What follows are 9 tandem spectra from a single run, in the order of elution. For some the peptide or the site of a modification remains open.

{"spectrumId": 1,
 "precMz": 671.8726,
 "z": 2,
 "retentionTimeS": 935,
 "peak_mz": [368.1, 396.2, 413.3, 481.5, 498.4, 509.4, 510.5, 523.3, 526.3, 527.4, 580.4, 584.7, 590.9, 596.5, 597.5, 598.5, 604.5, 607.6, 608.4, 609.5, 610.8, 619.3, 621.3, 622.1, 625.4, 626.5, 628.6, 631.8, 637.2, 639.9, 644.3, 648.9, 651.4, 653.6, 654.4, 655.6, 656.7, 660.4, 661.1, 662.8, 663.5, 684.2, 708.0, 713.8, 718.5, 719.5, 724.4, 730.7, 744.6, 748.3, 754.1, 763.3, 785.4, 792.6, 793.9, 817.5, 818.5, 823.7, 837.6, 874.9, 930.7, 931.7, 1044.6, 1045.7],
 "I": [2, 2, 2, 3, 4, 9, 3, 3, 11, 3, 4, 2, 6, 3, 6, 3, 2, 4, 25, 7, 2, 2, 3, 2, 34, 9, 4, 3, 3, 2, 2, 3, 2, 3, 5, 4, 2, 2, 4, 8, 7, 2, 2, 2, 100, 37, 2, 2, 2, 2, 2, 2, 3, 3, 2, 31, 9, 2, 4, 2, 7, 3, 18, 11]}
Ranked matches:
  AAGVNLVPSSTGAAK | 0.90
Annotated peaks:
718.5	y8+
817.5	y9+
1044.6	y11+
413.3	b5+
526.3	b6+
625.4	b7+
396.2	b5-NH3+
509.4	b6-NH3+
608.4	b7-NH3+
498.4	a6+
510.5	b6-NH3+ isotope
527.4	b6+ isotope
609.5	b7-NH3+ isotope
626.5	b7+ isotope
719.5	y8+ isotope
818.5	y9+ isotope
1045.7	y11+ isotope

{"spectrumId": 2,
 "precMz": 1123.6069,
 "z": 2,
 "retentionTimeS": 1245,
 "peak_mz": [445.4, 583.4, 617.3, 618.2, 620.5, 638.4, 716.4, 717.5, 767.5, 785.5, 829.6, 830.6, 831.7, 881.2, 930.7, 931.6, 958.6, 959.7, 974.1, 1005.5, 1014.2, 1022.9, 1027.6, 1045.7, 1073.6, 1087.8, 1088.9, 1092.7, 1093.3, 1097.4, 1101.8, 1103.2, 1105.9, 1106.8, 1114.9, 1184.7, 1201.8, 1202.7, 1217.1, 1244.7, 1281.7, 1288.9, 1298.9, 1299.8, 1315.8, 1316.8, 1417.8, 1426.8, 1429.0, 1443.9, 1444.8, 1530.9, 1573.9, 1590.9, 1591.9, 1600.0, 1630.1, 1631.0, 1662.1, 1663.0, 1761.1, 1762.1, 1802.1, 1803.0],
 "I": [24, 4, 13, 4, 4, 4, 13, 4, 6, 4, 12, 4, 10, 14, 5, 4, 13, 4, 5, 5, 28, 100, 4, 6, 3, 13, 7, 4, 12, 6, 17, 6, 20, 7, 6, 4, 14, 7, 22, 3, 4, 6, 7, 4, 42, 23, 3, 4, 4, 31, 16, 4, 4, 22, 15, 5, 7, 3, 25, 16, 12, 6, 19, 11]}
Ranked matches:
  TTPSVVAFKNNEEIVGDAAKR | 0.99
Annotated peaks:
445.4	y4+
617.3	y6+
716.4	y7+
829.6	y8+
958.6	y9+
1087.8	y10+
1201.8	y11+
1315.8	y12+
1443.9	y13+
1590.9	y14+
1662.1	y15+
831.7	y15++
1761.1	y16+
881.2	y16++
930.7	y17++
974.1	y18++
1022.9	y19++
1045.7	b10+
1288.9	b12+
1417.8	b13+
1530.9	b14+
1630.1	b15+
1802.1	b17+
1184.7	y11-NH3+
1298.9	y12-NH3+
1426.8	y13-NH3+
1573.9	y14-NH3+
638.4	b7-H2O+
785.5	b8-H2O+
1027.6	b10-H2O+
618.2	y6+ isotope
717.5	y7+ isotope
830.6	y8+ isotope
959.7	y9+ isotope
1088.9	y10+ isotope
1202.7	y11+ isotope
1299.8	y12-NH3+ isotope
1316.8	y12+ isotope
1444.8	y13+ isotope
1591.9	y14+ isotope
1631.0	b15+ isotope
1663.0	y15+ isotope
1762.1	y16+ isotope
1803.0	b17+ isotope

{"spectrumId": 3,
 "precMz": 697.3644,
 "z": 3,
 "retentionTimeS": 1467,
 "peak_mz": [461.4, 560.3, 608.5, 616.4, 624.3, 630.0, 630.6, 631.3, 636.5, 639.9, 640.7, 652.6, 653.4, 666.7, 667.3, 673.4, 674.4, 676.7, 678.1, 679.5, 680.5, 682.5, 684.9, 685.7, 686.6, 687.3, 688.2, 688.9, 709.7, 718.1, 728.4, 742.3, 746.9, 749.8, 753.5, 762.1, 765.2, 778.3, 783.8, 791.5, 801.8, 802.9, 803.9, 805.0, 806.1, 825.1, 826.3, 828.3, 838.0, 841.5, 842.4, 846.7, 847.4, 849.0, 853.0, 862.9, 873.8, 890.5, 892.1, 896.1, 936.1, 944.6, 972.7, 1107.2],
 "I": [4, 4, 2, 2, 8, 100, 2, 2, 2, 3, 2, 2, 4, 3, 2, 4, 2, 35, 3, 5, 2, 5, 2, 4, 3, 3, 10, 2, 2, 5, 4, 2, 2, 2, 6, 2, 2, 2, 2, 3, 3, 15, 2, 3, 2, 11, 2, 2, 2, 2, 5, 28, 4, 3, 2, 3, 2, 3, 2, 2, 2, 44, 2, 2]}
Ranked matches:
  TTPSVVAFKNNEEIVGDAAK | 0.99
Annotated peaks:
461.4	y5+
560.3	y6+
673.4	y7+
718.1	y13++
753.5	y14++
802.9	y15++
944.6	y18++
630.0	y18+++
972.7	b19++
624.3	y18-H2O+++
674.4	y7+ isotope

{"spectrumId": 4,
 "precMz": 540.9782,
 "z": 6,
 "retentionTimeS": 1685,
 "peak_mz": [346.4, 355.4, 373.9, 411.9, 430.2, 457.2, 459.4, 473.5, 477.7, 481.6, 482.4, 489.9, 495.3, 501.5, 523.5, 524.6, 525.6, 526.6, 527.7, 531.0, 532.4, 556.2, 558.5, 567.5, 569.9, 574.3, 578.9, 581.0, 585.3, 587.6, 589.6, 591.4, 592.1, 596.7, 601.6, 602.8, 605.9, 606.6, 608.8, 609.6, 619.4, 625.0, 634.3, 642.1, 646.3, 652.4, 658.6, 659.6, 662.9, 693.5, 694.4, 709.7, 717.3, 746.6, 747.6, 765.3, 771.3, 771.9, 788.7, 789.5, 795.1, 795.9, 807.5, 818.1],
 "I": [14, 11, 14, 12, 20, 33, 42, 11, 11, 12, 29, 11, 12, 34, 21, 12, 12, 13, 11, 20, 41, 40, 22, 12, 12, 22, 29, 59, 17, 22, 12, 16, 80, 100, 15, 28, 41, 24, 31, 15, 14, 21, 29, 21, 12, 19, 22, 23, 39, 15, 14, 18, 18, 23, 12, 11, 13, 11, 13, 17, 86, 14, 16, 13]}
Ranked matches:
  SKEHINIGTIGHVDHGKTTLTAAISTVLAKK | 0.99
Annotated peaks:
346.4	y3+
459.4	y4+
558.5	y5+
659.6	y6+
746.6	y7+
501.5	y10++
581.0	y17+++
482.4	b4+
411.9	b7++
795.1	b23+++
608.8	b17+++ or y12++
747.6	y7+ isotope

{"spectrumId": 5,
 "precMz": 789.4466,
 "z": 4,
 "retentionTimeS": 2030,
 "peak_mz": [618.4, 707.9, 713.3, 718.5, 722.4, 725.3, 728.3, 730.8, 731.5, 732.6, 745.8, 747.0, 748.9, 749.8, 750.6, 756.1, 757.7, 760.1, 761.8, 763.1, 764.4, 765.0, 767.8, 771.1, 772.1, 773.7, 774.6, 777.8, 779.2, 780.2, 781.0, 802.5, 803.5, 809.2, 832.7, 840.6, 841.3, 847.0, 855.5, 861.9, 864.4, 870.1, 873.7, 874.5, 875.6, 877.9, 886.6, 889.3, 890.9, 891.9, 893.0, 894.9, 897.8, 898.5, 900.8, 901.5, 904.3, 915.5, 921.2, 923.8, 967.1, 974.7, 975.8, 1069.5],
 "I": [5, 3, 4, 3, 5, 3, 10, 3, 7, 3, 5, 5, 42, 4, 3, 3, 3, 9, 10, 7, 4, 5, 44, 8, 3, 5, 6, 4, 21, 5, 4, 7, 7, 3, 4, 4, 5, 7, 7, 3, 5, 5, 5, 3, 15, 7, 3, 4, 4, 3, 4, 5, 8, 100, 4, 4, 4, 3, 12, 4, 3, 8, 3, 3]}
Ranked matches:
  SK(+42.01)EHINIGTIGHVDHGKTTLTAAISTVLAK | 0.50
  SKEHINIGTIGHVDHGK(+42.01)TTLTAAISTVLAK | 0.15
  (+42.01)-SKEHINIGTIGHVDHGKTTLTAAISTVLAK | 0.15
Same sequence; the site is what is uncertain.
Annotated peaks, taking the likeliest candidate:
618.4	y6+
731.5	y7+
802.5	y8+
921.2	b8+
761.8	b21+++
875.6	b25+++
779.2	b22-H2O+++
732.6	y7+ isotope

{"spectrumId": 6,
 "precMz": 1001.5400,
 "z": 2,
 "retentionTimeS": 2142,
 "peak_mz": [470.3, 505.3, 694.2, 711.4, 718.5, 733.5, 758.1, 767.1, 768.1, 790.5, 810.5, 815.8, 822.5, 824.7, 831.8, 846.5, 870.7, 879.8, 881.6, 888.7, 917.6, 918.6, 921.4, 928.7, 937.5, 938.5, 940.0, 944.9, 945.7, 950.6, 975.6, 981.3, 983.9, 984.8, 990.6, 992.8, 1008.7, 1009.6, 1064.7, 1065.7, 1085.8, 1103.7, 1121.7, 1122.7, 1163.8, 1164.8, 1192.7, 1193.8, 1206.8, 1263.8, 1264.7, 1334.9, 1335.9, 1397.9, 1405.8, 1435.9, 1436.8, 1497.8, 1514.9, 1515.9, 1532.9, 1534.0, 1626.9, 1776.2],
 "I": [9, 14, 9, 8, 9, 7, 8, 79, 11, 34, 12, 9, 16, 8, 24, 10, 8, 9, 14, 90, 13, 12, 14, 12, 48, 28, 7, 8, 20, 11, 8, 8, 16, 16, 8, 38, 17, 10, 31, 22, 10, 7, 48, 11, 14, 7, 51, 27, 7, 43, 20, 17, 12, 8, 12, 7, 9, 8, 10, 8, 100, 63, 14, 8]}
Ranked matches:
  IINEPTAAALAFGLDKTEK | 0.99
Annotated peaks:
505.3	y4+
733.5	y6+
790.5	y7+
937.5	y8+
1008.7	y9+
1121.7	y10+
1192.7	y11+
1263.8	y12+
1334.9	y13+
1435.9	y14+
718.5	y14++
1532.9	y15+
767.1	y15++
831.8	y16++
888.7	y17++
470.3	b4+
810.5	b8+
881.6	b9+
1065.7	b11+
1497.8	b15+
928.7	b18++
990.6	y9-H2O+
1103.7	y10-H2O+
1514.9	y15-H2O+
758.1	y15-H2O++
822.5	y16-H2O++
711.4	a7+
992.8	precursor-H2O++
938.5	y8+ isotope
1009.6	y9+ isotope
1122.7	y10+ isotope
1193.8	y11+ isotope
1264.7	y12+ isotope
1335.9	y13+ isotope
1534.0	y15+ isotope

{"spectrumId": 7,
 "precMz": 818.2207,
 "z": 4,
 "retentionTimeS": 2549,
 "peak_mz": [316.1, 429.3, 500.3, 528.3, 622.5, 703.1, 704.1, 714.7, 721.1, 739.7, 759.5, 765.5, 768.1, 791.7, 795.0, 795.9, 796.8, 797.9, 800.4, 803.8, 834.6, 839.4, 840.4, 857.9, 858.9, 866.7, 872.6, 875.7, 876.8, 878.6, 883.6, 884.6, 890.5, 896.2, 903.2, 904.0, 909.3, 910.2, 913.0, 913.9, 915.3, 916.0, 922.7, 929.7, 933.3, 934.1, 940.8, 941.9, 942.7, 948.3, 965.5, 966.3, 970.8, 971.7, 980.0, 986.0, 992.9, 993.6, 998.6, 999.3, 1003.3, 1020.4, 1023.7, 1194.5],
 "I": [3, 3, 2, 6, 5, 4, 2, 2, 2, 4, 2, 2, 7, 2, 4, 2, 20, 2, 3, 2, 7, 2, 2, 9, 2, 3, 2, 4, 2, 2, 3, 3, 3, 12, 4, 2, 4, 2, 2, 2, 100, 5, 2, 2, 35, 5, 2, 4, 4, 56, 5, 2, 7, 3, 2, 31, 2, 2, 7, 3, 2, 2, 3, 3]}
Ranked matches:
  SDILVGNALPLAKIPEGTFVHNIELKPGAGAK | 0.90
Annotated peaks:
500.3	y6+
933.3	y18++
796.8	y23+++
857.9	y25+++
915.3	y27+++
948.3	y28+++
986.0	y29+++
316.1	b3+
429.3	b4+
528.3	b5+
883.6	b9+
965.5	y10-H2O+

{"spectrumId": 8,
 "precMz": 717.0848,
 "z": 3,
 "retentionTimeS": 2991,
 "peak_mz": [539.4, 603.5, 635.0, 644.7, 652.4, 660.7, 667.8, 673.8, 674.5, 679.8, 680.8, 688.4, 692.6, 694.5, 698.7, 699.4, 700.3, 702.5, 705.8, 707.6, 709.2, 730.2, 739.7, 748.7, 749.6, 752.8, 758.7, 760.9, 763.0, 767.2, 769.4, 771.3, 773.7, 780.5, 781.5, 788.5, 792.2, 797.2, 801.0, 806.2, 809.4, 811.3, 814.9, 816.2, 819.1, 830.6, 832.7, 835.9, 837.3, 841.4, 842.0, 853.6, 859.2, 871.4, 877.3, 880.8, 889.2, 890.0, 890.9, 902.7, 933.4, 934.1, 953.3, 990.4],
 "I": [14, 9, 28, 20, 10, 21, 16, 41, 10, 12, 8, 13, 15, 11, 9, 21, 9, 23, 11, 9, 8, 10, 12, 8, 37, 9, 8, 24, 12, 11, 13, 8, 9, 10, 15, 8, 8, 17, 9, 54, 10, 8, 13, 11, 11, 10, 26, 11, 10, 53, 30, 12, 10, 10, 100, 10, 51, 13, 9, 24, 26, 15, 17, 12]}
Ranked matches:
  GLLIAAINDPDPVVFLEPKK | 0.90
Annotated peaks:
635.0	y11++
692.6	y12++
749.6	y13++
806.2	y14++
841.4	y15++
877.3	y16++
990.4	y18++
539.4	b6+
652.4	b7+

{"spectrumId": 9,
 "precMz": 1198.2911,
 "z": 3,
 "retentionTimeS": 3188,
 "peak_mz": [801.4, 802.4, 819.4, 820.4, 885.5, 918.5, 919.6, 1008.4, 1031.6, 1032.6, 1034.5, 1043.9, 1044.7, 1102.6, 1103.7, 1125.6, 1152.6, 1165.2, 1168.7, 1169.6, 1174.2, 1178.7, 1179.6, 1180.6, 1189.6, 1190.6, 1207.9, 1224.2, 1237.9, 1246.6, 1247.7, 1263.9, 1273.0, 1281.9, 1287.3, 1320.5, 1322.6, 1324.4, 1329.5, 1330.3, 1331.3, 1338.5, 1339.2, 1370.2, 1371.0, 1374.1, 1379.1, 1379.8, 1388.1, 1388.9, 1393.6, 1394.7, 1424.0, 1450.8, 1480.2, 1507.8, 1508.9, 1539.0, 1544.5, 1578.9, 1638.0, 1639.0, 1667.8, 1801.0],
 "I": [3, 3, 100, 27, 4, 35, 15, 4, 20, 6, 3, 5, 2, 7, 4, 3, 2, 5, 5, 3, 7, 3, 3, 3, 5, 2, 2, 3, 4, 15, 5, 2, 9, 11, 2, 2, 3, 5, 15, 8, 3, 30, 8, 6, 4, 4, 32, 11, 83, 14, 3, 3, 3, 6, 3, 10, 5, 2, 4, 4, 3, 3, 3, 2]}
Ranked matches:
  EILDSRGNPTIQVDVYTLAGGFGSAIVPSGASTGSR | 0.90
Annotated peaks:
819.4	y9+
918.5	y10+
1031.6	y11+
1102.6	y12+
1189.6	y13+
1246.6	y14+
1450.8	y16+
1507.8	y17+
1578.9	y18+
885.5	b8+
1801.0	b16+
1174.2	b22++
1281.9	b25++
1338.5	b26++
1388.1	b27++
801.4	y9-H2O+
1178.7	b11-H2O+
1168.7	a11+
1273.0	b25-H2O++ or b25-NH3++
1329.5	b26-H2O++ or b26-NH3++
1379.1	b27-H2O++ or b27-NH3++
820.4	y9+ isotope
919.6	y10+ isotope
1032.6	y11+ isotope
1103.7	y12+ isotope
1179.6	b11-H2O+ isotope
1190.6	y13+ isotope
1247.7	y14+ isotope
1508.9	y17+ isotope

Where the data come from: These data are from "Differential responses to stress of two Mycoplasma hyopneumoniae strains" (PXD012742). The study's record names Mesomycoplasma hyopneumoniae J and Mesomycoplasma hyopneumoniae 7448. Sample details: strain: 7448; treatment: control (no stress). Peptides were produced with trypsin as the protease. Fragmentation: CID; instrument: LTQ Orbitrap Elite. Fragment masses are of low resolution, good to about 0.5 m/z.